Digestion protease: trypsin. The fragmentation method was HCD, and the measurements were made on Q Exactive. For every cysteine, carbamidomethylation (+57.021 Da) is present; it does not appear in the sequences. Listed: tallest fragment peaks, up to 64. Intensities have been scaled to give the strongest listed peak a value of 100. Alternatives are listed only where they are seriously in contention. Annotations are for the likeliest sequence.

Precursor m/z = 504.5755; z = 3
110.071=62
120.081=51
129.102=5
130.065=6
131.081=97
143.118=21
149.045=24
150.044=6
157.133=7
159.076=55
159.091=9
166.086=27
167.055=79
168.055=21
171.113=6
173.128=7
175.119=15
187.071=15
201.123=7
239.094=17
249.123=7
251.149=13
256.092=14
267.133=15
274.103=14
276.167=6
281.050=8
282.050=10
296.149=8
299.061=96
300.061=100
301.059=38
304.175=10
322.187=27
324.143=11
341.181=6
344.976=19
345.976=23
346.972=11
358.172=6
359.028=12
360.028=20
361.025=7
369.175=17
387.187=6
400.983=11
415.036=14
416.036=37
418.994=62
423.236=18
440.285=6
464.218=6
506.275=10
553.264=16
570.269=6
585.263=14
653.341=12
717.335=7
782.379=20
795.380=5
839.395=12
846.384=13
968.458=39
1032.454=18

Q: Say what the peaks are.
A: {"175.119": "y1", "276.167": "y2", "423.236": "y3", "570.269": "y4", "717.335": "y5", "846.384": "y6", "1032.454": "y7", "585.263": "y8^2", "159.076": "b2", "795.380": "b7", "506.275": "y4-CH4SO", "653.341": "y5-CH4SO", "782.379": "y6-CH4SO", "968.458": "y7-CH4SO", "553.264": "y8-CH4SO^2", "131.081": "a2", "322.187": "internal ALH", "110.071": "imm H", "120.081": "imm F", "159.091": "imm W"}

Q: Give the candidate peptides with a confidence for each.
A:
* SAALHWEFM(+15.99)FTR - very high

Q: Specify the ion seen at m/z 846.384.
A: The annotation at m/z 846.384 is y6, which stands for the last 6 residues (EFMFTR), charge 1+.

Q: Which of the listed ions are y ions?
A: y1, y2, y3, y4, y5, y6, y7 and y8.

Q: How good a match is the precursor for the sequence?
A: Theoretical m/z = 504.5748, thus error = +1.3 ppm.

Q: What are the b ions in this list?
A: b2 and b7.